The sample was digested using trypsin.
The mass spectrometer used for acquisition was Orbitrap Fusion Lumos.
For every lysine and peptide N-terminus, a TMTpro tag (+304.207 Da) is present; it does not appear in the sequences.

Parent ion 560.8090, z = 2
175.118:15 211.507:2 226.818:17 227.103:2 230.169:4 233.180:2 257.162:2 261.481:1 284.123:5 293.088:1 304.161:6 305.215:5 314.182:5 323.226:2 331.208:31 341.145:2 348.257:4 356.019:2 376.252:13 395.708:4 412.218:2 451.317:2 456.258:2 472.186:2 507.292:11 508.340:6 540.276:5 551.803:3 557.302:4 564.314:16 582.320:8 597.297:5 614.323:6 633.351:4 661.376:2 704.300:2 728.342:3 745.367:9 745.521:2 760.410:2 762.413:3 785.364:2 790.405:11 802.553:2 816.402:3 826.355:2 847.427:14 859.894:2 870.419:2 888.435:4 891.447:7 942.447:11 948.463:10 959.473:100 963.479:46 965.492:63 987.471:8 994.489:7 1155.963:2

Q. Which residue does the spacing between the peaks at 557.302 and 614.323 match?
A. Measured gap 57.021 versus residue mass 57.021: a match to glycine (G).

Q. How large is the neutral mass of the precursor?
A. 1119.603 Da, the result of (m/z minus 1.00728) times 2.

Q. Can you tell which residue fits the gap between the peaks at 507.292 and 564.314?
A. The gap is 57.022, which matches glycine (G), residue mass 57.021.

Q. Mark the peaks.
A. y1+ at 175.118 | y3+ at 331.208 | y5+ at 557.302 | y6+ at 614.323 | y7+ at 745.367 | b1+ at 376.252 | b2+ at 507.292 | b3+ at 564.314 | b5+ at 790.405 | b6+ at 847.427 | y2-NH3+ at 257.162 | y3-NH3+ at 314.182 | y5-NH3+ at 540.276 | y6-NH3+ at 597.297 | y7-NH3+ at 728.342 | a1+ at 348.257 | a5+ at 762.413 | precursor-H2O++ at 551.803 | internal GPE at 284.123 | internal GPEG at 341.145 | intact tag at 305.215

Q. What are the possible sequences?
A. AMGPEGVR (0.99)

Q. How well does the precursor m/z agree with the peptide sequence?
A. Calc. m/z 560.8088, error +0.3 ppm.

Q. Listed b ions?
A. b1, b2, b3, b5 and b6.

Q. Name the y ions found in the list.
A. y1, y3, y5, y6 and y7.

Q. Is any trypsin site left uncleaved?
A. None were missed.